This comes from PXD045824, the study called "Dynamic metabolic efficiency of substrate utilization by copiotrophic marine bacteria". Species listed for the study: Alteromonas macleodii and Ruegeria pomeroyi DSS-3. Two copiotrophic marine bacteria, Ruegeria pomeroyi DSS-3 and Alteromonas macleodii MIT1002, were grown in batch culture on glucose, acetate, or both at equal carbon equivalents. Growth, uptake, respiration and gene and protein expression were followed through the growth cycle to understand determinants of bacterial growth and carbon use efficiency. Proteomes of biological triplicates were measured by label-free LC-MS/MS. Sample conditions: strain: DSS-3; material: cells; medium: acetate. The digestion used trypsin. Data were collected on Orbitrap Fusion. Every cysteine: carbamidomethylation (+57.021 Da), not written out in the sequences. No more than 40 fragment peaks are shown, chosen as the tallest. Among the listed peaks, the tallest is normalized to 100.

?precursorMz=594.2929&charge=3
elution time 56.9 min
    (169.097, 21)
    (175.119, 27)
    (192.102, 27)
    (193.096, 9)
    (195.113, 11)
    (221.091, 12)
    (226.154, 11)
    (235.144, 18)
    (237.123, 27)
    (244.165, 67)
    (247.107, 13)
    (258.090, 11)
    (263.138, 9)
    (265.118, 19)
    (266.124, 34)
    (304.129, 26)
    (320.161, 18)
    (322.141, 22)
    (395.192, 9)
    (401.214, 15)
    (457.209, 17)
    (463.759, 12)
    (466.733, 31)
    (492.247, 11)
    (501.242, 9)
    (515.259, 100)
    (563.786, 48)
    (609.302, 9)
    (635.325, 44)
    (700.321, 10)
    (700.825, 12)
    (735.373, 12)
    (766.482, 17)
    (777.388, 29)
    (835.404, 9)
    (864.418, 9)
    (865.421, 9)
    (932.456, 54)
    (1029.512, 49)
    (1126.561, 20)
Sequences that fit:
#1 YTGYVAPPPAEPHPER 99%
Modifications: none; Molecular formula: C82H117N21O24; Matched intensity: 68%; From protein: Glycosyl transferase family 28 C-terminal domain-containing protein (SPO0551, Q5LVZ3); Position in protein: 190-205; Taxon: Ruegeria pomeroyi
Interpreted peaks: int. AP at 169.097; y1 at 175.119; int. GY-CO at 193.096; int. PP at 195.113; int. GY at 221.091; int. YV-CO at 235.144; a2 at 237.123; b2-H2O at 247.107; int. YV at 263.138; b2 at 265.118; b3-H2O at 304.129; int. GYV at 320.161; b3 at 322.141; int. PPAE at 395.192; y3 at 401.214; y8 2+ at 466.733; int. PPPAE at 492.247; y9 2+ at 515.259; y10 2+ at 563.786; y5 at 635.325; y7 at 835.404; y8 at 932.456; y9 at 1029.512; y10 at 1126.561